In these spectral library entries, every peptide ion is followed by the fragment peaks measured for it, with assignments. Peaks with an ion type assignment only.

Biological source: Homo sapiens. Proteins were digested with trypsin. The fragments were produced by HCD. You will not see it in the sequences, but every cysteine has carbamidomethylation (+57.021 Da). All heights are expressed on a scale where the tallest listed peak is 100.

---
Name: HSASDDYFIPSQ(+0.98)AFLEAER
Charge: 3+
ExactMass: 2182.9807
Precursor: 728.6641
Mz: [1148.557, 120.081, 923.352, 776.284, 574.782, 1051.504, 1036.436, 835.430, 764.393, 136.076, 613.221, 617.325, 964.473, 504.241, 175.119, 895.357, 185.092, 905.341, 375.198, 385.171, 296.122, 110.071, 758.273, 314.134, 157.097, 595.210, 167.081, 748.290, 225.098, 1130.546, 1018.425, 288.118, 215.139, 102.055, 498.193, 217.082, 532.240, 304.161, 243.133, 270.108, 565.777, 1261.640, 314.168]
rel_int: [100, 64, 59, 47, 24, 24, 24, 22, 21, 21, 17, 15, 14, 14, 14, 12, 12, 11, 11, 11, 9, 9, 8, 8, 8, 7, 6, 6, 5, 5, 5, 5, 4, 3, 3, 3, 3, 3, 3, 3, 2, 2, 2]
ion: ["y10", "immonium F", "b8", "b7", "y10++", "y9", "b9", "y7", "y6", "immonium Y", "b6", "y5", "y8", "y4", "y1", "a8", "internal-PS", "b8-H2O", "y3", "internal-PSQ(+0.98)A", "internal-PSQ(+0.98)-H2O", "immonium H", "b7-H2O", "internal-PSQ(+0.98)", "internal-PS-CO", "b6-H2O", "internal-PS-H2O", "a7", "b2", "y10-H2O", "b9-H2O", "internal-SQ(+0.98)A", "internal-LE-CO", "immonium E", "b5", "internal-SQ(+0.98)", "internal-PSQ(+0.98)AF", "y2", "internal-LE", "internal-SQ(+0.98)A-H2O", "y10-H2O++", "y11", "internal-LEA"]
Certainty: 0.99

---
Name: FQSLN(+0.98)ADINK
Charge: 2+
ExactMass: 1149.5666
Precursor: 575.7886
Mz: [120.081, 875.447, 675.330, 276.134, 261.155, 129.102, 201.123, 259.107, 173.128, 229.118, 560.303, 147.113, 302.098, 788.416, 374.239, 345.156, 130.086, 986.482, 489.265, 363.166, 415.182, 244.129, 493.251, 658.305, 183.113, 101.071, 228.134]
rel_int: [100, 33, 27, 23, 19, 16, 16, 15, 15, 14, 13, 10, 9, 9, 8, 7, 6, 6, 6, 6, 5, 4, 3, 3, 3, 3, 3]
ion: ["immonium F", "y8", "y6", "b2", "y2", "y1-H2O", "internal-SL", "b2-NH3", "internal-SL-CO", "internal-LN(+0.98)", "y5", "y1", "internal-N(+0.98)AD", "y7", "y3", "b3-H2O", "y1-NH3", "y9-NH3", "y4", "b3", "internal-LN(+0.98)AD", "y2-NH3", "y9-H2O++", "y6-NH3", "internal-SL-H2O", "immonium Q", "internal-IN"]
Certainty: 0.99

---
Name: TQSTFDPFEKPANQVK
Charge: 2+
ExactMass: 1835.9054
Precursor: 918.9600
Mz: [1157.630, 656.370, 230.113, 804.402, 1272.654, 680.287, 400.182, 451.181, 317.143, 579.319, 1140.602, 1419.727, 784.468, 662.276, 909.945, 1607.812, 710.361, 547.249, 488.279, 1520.771, 129.102, 723.823, 418.192, 189.087, 147.113, 130.085, 202.118]
rel_int: [100, 45, 41, 22, 21, 20, 20, 17, 11, 11, 7, 7, 6, 6, 6, 6, 5, 5, 5, 5, 4, 4, 4, 3, 2, 2, 2]
ion: ["y10", "y6", "b2", "y14++", "y11", "b6", "b4-H2O", "internal-STFD", "b3", "y10++", "y10-NH3", "y12", "y7", "b6-H2O", "precursor-H2O++", "y14", "y12++", "b5-H2O", "y4", "y13", "y1-H2O", "b13-NH3++", "b4", "internal-ST", "y1", "y1-NH3", "a2"]
Certainty: 0.99

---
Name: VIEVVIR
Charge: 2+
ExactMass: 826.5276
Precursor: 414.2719
Mz: [615.383, 185.165, 486.340, 728.468, 213.160, 175.119, 387.271, 597.374, 288.204, 271.177, 328.186, 229.119, 243.134, 342.203, 201.123, 215.139, 370.245, 158.092, 310.175]
rel_int: [100, 49, 23, 17, 13, 11, 7, 7, 6, 5, 4, 4, 3, 3, 3, 3, 2, 2, 1]
ion: ["y5", "a2", "y4", "y6", "b2", "y1", "y3", "y5-H2O", "y2", "y2-NH3", "internal-EVV", "internal-EV", "internal-IE", "b3", "internal-EV-CO", "internal-IE-CO", "y3-NH3", "y1-NH3", "internal-EVV-H2O"]
Certainty: 0.99